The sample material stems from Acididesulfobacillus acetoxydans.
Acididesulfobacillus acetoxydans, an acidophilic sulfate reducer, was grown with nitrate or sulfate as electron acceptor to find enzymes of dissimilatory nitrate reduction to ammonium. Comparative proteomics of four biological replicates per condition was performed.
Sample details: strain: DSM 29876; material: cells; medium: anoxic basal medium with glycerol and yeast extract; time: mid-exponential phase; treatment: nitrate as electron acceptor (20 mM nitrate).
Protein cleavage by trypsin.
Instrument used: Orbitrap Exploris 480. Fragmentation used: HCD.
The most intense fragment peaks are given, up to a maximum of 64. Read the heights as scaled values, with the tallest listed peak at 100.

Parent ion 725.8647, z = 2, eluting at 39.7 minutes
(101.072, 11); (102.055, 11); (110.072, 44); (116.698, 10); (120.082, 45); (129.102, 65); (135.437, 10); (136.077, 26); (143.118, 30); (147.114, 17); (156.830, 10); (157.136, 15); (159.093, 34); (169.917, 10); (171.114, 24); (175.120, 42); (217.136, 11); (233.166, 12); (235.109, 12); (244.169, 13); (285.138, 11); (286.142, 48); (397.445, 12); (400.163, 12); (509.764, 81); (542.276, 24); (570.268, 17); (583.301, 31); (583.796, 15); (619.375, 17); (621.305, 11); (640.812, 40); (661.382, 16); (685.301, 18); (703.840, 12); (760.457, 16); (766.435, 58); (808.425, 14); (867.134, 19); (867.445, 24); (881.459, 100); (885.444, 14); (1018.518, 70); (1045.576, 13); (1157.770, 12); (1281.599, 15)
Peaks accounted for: 110.072 immonium H | 120.082 immonium F | 143.118 a2 | 171.114 b2 | 175.120 y1 | 285.138 internal FH | 286.142 b3 | 400.163 internal DFH | 509.764 y8++ | 542.276 a5 | 570.268 b5 | 583.301 y9++ | 640.812 y10++ | 685.301 b6 | 766.435 y6 | 881.459 y7 | 1018.518 y8
Proposed peptide: GLDFHDFMTLVR (confidence 0.99)
Elemental formula: C66H99N17O18S
Calculated mass: 1449.7075 Da
Error: +5.1 ppm
Share of listed intensity explained: 59%
Protein match: UDP-N-acetylmuramoylalanine--D-glutamate ligase (murD, A0A8S0X6Y9)
Location: 372-383
Protein's organism: Acididesulfobacillus acetoxydans
Measured neutral mass: 1449.715 Da